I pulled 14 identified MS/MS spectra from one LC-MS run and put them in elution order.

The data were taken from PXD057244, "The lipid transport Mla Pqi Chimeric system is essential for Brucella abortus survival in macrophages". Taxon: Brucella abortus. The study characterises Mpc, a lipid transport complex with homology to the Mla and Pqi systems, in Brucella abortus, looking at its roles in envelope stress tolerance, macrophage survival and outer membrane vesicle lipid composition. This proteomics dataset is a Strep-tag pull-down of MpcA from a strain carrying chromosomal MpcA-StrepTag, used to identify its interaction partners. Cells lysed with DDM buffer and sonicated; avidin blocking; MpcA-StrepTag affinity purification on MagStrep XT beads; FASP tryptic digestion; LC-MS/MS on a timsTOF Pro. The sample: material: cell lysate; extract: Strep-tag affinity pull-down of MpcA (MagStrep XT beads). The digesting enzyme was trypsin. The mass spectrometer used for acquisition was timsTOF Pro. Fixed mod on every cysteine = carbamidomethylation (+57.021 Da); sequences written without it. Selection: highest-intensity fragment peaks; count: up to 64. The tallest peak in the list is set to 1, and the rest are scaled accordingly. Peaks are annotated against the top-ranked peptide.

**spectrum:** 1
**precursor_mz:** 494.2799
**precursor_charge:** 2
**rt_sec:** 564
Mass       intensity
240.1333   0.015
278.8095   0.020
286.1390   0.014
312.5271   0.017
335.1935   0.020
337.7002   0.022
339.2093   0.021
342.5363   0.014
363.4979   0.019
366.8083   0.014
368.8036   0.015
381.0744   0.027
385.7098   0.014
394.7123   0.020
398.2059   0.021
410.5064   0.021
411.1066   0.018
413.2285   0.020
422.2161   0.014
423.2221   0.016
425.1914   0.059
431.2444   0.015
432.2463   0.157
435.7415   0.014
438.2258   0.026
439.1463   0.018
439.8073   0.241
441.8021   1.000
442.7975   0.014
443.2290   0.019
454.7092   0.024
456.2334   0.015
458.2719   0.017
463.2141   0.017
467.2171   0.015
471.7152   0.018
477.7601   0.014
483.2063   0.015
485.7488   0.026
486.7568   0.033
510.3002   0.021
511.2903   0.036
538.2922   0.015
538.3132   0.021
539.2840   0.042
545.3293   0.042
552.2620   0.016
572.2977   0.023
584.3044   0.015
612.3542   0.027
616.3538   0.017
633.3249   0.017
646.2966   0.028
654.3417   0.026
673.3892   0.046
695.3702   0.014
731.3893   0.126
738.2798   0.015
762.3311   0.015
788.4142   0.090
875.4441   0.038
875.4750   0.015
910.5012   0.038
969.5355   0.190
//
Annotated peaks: 335.1935 [y3 +STK], 432.2463 [y4 +P], 545.3293 [y5 +I], 731.3893 [y7 +DA], 443.2290 [b4], 240.1333 [b2-NH3], 538.2922 [b5-H2O], 539.2840 [b5-NH3]
Call: QKDAIPSTK
Estimated probability: 90%
Calculated mass: 986.5397 Da
Precursor mass error: +5.7 ppm
Explained intensity: 14%

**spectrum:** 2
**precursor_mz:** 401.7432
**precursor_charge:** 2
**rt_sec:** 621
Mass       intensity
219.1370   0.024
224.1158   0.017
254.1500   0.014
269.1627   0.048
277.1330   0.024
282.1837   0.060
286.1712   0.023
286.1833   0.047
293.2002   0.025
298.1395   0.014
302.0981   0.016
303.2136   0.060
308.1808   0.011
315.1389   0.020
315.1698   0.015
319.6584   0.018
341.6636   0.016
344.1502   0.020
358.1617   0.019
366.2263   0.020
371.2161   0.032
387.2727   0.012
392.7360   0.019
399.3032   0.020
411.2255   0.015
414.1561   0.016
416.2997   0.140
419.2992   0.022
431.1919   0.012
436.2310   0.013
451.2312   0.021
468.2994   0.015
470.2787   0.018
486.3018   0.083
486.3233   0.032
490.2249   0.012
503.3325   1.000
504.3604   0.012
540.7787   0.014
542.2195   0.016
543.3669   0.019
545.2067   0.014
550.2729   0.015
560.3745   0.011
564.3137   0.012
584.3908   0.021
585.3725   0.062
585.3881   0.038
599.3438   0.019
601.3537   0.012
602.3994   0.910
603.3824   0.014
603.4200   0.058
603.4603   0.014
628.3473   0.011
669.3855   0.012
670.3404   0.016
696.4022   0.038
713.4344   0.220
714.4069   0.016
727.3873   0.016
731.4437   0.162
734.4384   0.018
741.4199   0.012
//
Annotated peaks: 303.2136 [y2 +KR], 416.2997 [y3 +L], 503.3325 [y4 +S], 602.3994 [y5 +V], 731.4437 [y6 +E], 366.2263 [y6++], 486.3018 [y4-NH3], 584.3908 [y5-H2O], 585.3725 [y5-NH3], 713.4344 [y6-H2O], 392.7360 [parent-H2O++]
Call: AEVSLKR
Estimated probability: 99%
Calculated mass: 801.4709 Da
Precursor mass error: +1.2 ppm
Explained intensity: 71%

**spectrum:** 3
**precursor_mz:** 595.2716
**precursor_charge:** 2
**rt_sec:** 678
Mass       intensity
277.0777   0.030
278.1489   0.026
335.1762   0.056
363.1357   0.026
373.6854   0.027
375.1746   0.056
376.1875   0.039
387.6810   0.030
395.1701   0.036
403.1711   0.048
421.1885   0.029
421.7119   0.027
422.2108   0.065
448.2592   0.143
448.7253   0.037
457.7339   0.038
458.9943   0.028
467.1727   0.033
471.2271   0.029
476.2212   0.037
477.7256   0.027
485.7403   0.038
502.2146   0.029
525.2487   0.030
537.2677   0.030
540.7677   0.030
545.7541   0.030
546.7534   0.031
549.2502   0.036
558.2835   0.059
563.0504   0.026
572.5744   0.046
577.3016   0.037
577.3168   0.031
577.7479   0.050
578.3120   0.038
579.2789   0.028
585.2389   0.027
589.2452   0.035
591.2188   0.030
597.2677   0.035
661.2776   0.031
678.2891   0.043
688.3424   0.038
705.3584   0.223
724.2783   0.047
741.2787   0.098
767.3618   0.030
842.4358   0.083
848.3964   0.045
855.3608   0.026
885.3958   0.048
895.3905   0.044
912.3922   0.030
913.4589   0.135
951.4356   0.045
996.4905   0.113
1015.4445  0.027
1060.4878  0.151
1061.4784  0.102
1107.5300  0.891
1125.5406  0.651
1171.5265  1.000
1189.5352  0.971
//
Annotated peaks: 278.1489 [y2 +MK], 335.1762 [y3 +G], 448.2592 [y4 +L], 577.3016 [y5 +E], 705.3584 [y6 +Q], 421.7119 [y7++ +H], 913.4589 [y8 +A], 1060.4878 [y9 +M(ox)], 855.3608 [b7], 912.3922 [b8 +G], 688.3424 [y6-NH3], 448.7253 [y8-NH3++], 996.4905 [y9-CH4SO], 467.1727 [b4-H2O], 724.2783 [b6-H2O], 363.1357 [b6-NH3++], 1189.5352 [parent]
Call: EM(ox)AHQELGMK
Estimated probability: 99%
Calculated mass: 1188.5267 Da
Precursor mass error: +1.6 ppm
Explained intensity: 33%

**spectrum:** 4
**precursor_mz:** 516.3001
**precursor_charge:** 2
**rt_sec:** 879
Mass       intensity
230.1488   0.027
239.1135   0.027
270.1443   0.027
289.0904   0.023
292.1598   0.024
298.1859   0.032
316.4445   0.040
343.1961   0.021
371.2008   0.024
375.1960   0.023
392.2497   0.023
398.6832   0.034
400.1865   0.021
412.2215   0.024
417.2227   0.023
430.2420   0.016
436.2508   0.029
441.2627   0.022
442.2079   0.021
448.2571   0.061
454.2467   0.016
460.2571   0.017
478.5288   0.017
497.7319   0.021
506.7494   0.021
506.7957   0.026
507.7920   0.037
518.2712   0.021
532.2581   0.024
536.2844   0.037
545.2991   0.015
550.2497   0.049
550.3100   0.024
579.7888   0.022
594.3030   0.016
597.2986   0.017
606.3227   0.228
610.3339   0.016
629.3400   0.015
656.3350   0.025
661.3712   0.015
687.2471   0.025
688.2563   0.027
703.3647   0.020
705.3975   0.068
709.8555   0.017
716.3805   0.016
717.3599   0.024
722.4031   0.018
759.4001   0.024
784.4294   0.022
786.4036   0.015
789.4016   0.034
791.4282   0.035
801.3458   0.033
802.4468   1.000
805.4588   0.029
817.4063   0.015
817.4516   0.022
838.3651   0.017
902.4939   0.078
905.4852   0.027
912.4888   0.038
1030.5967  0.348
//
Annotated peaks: 448.2571 [y4], 606.3227 [y6 +GT], 705.3975 [y7 +V], 802.4468 [y8 +P], 230.1488 [b2 +TK], 430.2420 [y4-H2O], 784.4294 [y8-H2O], 507.7920 [parent-NH3++], 412.2215 [int(PVGTG)]
Call: TKPVGTGPFK
Estimated probability: 90%
Calculated mass: 1030.5811 Da
Precursor mass error: +4.4 ppm
Explained intensity: 47%

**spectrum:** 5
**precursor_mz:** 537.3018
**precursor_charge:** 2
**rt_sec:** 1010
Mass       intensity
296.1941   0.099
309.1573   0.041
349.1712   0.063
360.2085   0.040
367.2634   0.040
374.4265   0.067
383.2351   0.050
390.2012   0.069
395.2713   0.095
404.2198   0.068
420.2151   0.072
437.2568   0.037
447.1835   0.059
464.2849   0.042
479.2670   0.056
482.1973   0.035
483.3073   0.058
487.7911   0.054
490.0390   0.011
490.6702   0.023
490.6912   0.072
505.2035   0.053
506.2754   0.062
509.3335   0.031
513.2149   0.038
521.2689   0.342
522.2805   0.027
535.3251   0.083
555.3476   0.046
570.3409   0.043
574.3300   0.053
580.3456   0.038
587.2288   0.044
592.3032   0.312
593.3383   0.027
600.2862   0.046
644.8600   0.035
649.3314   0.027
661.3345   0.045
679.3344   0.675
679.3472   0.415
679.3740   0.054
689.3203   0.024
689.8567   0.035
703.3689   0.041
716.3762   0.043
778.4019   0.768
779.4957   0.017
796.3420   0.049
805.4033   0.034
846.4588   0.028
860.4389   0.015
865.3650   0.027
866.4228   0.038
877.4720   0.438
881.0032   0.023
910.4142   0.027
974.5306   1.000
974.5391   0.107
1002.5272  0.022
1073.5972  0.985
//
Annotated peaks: 420.2151 [y4], 521.2689 [y5 +T], 592.3032 [y6 +A], 679.3344 [y7 +S], 778.4019 [y8 +V], 877.4720 [y9 +V], 974.5306 [y10 +P], 296.1941 [b3 +VPV], 395.2713 [b4 +V], 661.3345 [y7-H2O], 860.4389 [y9-NH3], 464.2849 [b5-H2O], 535.3251 [b6-H2O], 1073.5972 [parent]
Call: VPVVSATGSTR
Estimated probability: 99%
Calculated mass: 1072.5877 Da
Precursor mass error: +1.3 ppm
Explained intensity: 67%

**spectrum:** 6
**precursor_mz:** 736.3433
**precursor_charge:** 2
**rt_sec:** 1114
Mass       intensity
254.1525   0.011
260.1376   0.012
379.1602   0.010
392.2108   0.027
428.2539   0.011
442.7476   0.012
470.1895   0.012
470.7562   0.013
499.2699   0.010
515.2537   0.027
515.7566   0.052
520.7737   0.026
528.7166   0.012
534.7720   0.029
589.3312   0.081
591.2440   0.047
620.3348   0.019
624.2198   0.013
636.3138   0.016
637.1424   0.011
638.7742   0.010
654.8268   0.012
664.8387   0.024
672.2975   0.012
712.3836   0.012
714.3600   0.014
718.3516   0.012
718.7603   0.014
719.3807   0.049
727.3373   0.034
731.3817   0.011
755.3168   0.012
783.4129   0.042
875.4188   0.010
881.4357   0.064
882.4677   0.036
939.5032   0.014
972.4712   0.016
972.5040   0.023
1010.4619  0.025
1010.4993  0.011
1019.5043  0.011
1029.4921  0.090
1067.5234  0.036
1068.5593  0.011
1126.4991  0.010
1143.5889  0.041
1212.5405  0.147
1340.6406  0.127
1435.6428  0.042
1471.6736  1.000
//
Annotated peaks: 589.3312 [y5], 881.4357 [y7 +YE], 1010.4619 [y8 +E], 1212.5405 [y10 +SD], 1340.6406 [y11 +K], 260.1376 [b2 +MK], 591.2440 [b5 +SDE], 727.3373 [parent-H2O++], 1471.6736 [parent]
Call: MKSDEYEATLER
Estimated probability: 90%
Calculated mass: 1470.6661 Da
Precursor mass error: +4.1 ppm
Explained intensity: 63%

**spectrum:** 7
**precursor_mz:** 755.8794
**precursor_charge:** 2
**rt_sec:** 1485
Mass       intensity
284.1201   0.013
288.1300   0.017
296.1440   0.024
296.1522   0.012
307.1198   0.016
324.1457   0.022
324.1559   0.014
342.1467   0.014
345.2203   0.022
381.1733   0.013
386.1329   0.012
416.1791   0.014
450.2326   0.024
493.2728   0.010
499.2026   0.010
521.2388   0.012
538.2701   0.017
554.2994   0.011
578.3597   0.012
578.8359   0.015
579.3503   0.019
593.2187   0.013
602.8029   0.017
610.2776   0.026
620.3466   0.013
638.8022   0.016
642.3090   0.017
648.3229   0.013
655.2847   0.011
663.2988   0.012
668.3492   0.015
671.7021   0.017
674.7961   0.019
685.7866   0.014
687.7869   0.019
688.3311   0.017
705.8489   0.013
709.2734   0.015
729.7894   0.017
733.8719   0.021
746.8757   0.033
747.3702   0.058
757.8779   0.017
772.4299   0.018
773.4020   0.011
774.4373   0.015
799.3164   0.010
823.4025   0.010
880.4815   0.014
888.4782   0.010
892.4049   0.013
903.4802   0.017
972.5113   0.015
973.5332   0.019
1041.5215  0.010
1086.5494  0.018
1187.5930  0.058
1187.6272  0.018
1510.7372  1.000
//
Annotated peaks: 345.2203 [y3 +IGR], 772.4299 [y7], 972.5113 [y9 +AE], 1086.5494 [y10 +N], 1187.5930 [y11 +T], 324.1457 [b2 +HW], 610.2776 [b5 +TNA], 296.1522 [a2], 746.8757 [parent-H2O++], 747.3702 [parent-NH3++], 1510.7372 [parent]
Call: HWTNAEAEQVIGR
Estimated probability: 90%
Calculated mass: 1509.7324 Da
Precursor mass error: +7.8 ppm
Explained intensity: 64%

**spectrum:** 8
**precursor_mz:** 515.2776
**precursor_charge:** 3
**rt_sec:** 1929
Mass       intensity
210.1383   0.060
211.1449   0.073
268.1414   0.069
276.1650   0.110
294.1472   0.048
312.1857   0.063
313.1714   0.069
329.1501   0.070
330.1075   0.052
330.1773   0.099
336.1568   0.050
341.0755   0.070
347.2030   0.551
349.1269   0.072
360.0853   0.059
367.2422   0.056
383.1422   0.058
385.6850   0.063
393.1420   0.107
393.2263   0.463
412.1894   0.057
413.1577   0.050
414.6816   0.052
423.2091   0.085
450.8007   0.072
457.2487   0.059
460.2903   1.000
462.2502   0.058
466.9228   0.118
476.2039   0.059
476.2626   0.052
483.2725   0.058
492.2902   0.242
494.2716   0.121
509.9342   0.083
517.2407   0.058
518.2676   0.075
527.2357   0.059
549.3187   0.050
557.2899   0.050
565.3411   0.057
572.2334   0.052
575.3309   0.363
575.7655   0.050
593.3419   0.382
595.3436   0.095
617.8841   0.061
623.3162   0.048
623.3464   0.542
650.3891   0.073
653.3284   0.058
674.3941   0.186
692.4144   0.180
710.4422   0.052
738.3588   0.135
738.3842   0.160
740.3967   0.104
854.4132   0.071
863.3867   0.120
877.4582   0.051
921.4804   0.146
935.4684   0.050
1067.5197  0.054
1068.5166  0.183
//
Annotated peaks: 276.1650 [y2 +TR], 347.2030 [y3 +A], 460.2903 [y4 +L], 623.3464 [y5 +Y], 738.3842 [y6 +D], 393.2263 [b4], 492.2902 [b5 +V], 593.3419 [b6 +T], 692.4144 [b7 +V], 921.4804 [b9 +ND], 330.1773 [y3-NH3], 518.2676 [y9-NH3++], 575.3309 [b6-H2O], 674.3941 [b7-H2O], 1067.5197 [b10-NH3], 393.1420 [int(NDY)]
Call: GVHVVTVNDYLATR
Estimated probability: 99%
Calculated mass: 1542.8154 Da
Precursor mass error: -2.9 ppm
Explained intensity: 58%

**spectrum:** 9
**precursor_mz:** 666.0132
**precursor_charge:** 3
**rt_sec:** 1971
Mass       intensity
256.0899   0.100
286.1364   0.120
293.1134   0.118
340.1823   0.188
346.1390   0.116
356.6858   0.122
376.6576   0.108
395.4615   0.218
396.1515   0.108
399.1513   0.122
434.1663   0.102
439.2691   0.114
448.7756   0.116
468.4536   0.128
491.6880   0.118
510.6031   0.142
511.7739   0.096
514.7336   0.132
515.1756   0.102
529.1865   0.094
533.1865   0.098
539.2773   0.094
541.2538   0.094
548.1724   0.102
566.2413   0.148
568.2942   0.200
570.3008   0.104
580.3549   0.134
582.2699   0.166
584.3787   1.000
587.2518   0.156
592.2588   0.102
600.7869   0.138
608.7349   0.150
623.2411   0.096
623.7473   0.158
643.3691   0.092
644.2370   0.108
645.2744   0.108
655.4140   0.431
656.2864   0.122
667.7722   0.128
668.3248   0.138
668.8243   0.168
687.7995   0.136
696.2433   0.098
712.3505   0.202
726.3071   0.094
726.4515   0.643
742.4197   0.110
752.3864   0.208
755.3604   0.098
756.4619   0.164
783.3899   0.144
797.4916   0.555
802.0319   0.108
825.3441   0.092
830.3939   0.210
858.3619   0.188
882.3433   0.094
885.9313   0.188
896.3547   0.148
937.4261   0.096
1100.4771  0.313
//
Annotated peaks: 584.3787 [y5], 655.4140 [y6 +A], 726.4515 [y7 +A], 797.4916 [y8 +A], 448.7756 [y9++ +V], 340.1823 [b3 +IEP], 568.2942 [b5 +VE], 712.3505 [b7 +GS], 783.3899 [b8 +A], 1100.4771 [b11 +DSD]
Call: IEPVEGSADSDVAAAPVLQK
Estimated probability: 90%
Calculated mass: 1995.0161 Da
Precursor mass error: +0.9 ppm
Explained intensity: 36%

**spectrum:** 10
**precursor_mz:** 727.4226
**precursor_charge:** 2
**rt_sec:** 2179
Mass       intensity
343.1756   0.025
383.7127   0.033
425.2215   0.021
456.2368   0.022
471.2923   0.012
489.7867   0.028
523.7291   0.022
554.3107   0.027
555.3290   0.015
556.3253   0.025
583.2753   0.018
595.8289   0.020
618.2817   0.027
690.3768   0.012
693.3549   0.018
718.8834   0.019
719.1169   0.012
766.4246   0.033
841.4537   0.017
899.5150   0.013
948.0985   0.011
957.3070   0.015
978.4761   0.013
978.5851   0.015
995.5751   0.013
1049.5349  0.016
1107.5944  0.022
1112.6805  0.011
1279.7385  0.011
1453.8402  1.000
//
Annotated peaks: 899.5150 [y8], 343.1756 [b3 +RAD], 555.3290 [b5 +LV], 766.4246 [b7 +PN], 383.7127 [b7++], 978.5851 [b9 +LV], 489.7867 [b9++], 1107.5944 [b10 +E], 554.3107 [b10++], 1279.7385 [y12-H2O], 595.8289 [b11-H2O++], 1453.8402 [parent]
Call: RADLVPNLVETVK
Estimated probability: 90%
Calculated mass: 1452.8300 Da
Precursor mass error: +0.4 ppm
Explained intensity: 80%

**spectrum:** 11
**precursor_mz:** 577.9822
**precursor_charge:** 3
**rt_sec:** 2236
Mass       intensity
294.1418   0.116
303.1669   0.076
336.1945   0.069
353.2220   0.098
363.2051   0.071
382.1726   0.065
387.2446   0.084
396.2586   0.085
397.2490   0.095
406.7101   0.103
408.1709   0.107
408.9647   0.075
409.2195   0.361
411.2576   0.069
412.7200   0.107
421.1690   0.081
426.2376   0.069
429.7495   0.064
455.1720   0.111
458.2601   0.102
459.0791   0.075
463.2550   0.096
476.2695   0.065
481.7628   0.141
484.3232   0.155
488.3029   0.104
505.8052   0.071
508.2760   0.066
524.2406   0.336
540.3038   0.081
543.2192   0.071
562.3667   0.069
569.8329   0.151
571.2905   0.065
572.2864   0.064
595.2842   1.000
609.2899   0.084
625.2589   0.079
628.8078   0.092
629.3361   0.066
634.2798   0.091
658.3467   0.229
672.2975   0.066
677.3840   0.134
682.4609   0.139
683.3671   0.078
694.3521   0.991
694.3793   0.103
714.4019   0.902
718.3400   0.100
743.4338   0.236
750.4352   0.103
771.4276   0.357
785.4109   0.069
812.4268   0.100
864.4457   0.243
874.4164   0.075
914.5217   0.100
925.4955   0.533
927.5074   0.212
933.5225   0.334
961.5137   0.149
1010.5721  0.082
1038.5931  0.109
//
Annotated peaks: 409.2195 [y3 +YAR], 524.2406 [y4 +D], 595.2842 [y5 +A], 694.3521 [y6 +V], 864.4457 [y8 +GI], 961.5137 [y9 +P], 658.3467 [b6], 771.4276 [b7 +L], 925.4955 [b9 +PG], 463.2550 [b9++], 1038.5931 [b10 +I], 426.2376 [b8-NH3++], 743.4338 [a7], 421.1690 [int(ADYA)], 458.2601 [int(LEKS)]
Call: ALEKSELPGIVADYAR
Estimated probability: 99%
Calculated mass: 1730.9203 Da
Precursor mass error: +2.6 ppm
Explained intensity: 47%

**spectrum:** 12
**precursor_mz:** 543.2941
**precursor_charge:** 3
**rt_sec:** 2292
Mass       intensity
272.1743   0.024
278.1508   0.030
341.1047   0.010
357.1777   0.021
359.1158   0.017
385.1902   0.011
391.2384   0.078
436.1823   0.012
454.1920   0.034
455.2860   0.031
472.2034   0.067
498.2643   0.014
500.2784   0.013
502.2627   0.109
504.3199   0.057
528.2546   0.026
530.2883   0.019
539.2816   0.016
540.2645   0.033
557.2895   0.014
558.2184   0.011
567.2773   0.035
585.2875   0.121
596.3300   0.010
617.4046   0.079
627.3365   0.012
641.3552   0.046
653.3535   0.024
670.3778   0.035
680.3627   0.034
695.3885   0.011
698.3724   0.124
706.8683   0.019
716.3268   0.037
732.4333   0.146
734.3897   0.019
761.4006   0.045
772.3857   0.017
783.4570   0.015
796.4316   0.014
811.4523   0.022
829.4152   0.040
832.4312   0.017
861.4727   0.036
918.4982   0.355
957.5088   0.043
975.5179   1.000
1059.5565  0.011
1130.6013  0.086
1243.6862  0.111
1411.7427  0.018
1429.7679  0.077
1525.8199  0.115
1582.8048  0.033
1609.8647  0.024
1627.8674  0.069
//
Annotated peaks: 502.2627 [y4], 761.4006 [y6 +MK], 832.4312 [y7 +A], 1059.5565 [y9 +NL], 530.2883 [y9++], 1130.6013 [y10 +A], 1243.6862 [y11 +I], 1429.7679 [y12 +W], 385.1902 [b3 +TPW], 498.2643 [b4 +I], 796.4316 [b7 +ANL], 557.2895 [y10-NH3++], 1411.7427 [y12-H2O], 706.8683 [y12-NH3++], 1627.8674 [parent]
Call: TPWIANLAMKPETR
Estimated probability: 99%
Calculated mass: 1626.8552 Da
Precursor mass error: +3.2 ppm
Explained intensity: 18%

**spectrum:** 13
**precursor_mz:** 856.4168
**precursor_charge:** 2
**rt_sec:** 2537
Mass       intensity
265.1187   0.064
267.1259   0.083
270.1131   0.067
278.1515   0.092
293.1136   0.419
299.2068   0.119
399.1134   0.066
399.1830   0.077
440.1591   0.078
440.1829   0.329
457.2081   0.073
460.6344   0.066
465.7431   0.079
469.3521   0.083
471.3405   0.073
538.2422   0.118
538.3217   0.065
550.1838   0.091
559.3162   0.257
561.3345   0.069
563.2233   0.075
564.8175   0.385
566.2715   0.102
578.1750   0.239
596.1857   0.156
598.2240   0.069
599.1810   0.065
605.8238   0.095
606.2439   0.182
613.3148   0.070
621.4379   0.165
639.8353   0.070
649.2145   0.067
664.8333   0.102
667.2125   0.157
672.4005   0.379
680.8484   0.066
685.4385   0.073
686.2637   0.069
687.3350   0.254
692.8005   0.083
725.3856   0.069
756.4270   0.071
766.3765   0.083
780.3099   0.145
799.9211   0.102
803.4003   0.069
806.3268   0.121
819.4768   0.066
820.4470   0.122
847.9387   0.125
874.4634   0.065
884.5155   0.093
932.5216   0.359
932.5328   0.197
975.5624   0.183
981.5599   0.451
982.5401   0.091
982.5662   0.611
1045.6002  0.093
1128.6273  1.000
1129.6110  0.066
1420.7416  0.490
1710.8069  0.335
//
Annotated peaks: 559.3162 [y5], 672.4005 [y6 +L], 932.5216 [y8 +LM(ox)], 1045.6002 [y9 +I], 596.1857 [b5], 667.2125 [b6 +A], 780.3099 [b7 +I], 664.8333 [y12-H2O++], 578.1750 [b5-H2O], 649.2145 [b6-H2O]
Call: SYDDDAILM(ox)LANQVK
Estimated probability: 90%
Calculated mass: 1710.8135 Da
Precursor mass error: +3.3 ppm
Explained intensity: 19%

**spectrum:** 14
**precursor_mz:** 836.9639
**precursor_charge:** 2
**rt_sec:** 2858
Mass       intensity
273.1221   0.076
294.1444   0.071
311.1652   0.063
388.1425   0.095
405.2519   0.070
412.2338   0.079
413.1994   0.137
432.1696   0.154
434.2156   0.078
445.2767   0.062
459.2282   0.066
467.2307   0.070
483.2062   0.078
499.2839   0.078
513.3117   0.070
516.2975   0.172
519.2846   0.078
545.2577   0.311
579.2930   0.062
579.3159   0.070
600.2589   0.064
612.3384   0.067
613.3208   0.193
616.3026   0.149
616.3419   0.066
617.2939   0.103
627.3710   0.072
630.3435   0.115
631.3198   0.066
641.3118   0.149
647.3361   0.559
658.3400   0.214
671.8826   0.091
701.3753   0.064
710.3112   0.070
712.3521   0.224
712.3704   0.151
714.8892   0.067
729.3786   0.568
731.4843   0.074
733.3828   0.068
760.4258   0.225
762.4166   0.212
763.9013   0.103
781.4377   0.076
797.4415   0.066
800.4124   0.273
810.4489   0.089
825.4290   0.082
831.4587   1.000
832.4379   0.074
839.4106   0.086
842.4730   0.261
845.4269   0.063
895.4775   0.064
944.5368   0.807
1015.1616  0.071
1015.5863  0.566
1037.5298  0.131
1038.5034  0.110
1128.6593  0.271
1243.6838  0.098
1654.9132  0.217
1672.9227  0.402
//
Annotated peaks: 647.3361 [y6], 760.4258 [y7 +I], 831.4587 [y8 +A], 944.5368 [y9 +L], 1015.5863 [y10 +A], 1128.6593 [y11 +I], 1243.6838 [y12 +D], 545.2577 [b5], 658.3400 [b6 +I], 729.3786 [b7 +A], 842.4730 [b8 +L], 499.2839 [y10-H2O++], 714.8892 [y14-NH3++], 311.1652 [b3-H2O], 413.1994 [b4-NH3], 641.3118 [b6-NH3], 712.3521 [b7-NH3], 825.4290 [b8-NH3], 895.4775 [b9-H2O], 630.3435 [a6], 1672.9227 [parent], 273.1221 [int(NAS)], 432.1696 [int(NTTD)]
Call: INTTDIALAIENASVK
Estimated probability: 90%
Calculated mass: 1671.9043 Da
Precursor mass error: +5.3 ppm
Explained intensity: 62%